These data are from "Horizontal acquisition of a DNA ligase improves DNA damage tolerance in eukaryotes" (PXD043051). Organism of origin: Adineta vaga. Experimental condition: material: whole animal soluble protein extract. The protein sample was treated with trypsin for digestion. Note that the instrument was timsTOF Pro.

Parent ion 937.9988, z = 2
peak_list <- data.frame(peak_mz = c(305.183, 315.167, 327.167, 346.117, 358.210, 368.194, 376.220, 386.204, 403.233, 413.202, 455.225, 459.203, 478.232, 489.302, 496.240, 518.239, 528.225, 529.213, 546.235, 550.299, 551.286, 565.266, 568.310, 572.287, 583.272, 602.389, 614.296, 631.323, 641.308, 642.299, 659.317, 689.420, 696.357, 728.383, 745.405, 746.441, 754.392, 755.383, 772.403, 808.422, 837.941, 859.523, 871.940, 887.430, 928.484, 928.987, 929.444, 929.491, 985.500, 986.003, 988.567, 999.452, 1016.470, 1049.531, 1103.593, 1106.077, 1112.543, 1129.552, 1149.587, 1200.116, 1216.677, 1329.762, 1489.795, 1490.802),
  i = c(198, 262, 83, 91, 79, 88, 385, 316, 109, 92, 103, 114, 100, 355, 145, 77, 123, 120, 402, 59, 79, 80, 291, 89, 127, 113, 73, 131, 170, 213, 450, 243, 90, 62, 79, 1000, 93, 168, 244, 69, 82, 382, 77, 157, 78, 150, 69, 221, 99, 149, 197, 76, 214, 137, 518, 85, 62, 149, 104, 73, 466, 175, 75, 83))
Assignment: ALNSC[Carbamidomethyl]ILDEIGSIIATGK 99%
Elemental formula: C80H139N21O28S
Monoisotopic mass: 1873.9819 Da
Error: +0.6 ppm
Explained intensity: 75%
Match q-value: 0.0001
Protein match: Serine/threonine-protein kinase RIO3 (XAT740_LOCUS39938, A0A815TMQ8)
Position in protein: 270-287
Observed mass: 1873.983 Da
Identified fragments:
- 305.183: y3+
- 315.167: int LNS
- 358.210: y4-H2O+
- 368.194: b4-H2O+
- 376.220: y4+
- 386.204: b4+
- 489.302: y5+
- 518.239: a5+
- 528.225: b5-H2O+
- 529.213: b5-NH3+
- 546.235: b5+
- 602.389: y6+
- 631.323: a6+
- 641.308: b6-H2O+
- 642.299: b6-NH3+
- 659.317: b6+
- 689.420: y7+
- 745.405: y14++
- 746.441: y8+
- 754.392: b7-H2O+
- 755.383: b7-NH3+
- 772.403: b7+
- 859.523: y9+
- 887.430: b8+
- 928.987: parent-H2O++
- 929.491: parent-NH3++
- 988.567: y10+
- 999.452: b9-NH3+
- 1016.470: b9+
- 1103.593: y11+
- 1112.543: b10-NH3+
- 1129.552: b10+
- 1216.677: y12+
- 1329.762: y13+
- 1489.795: y14+
- 1490.802: y14+ isotope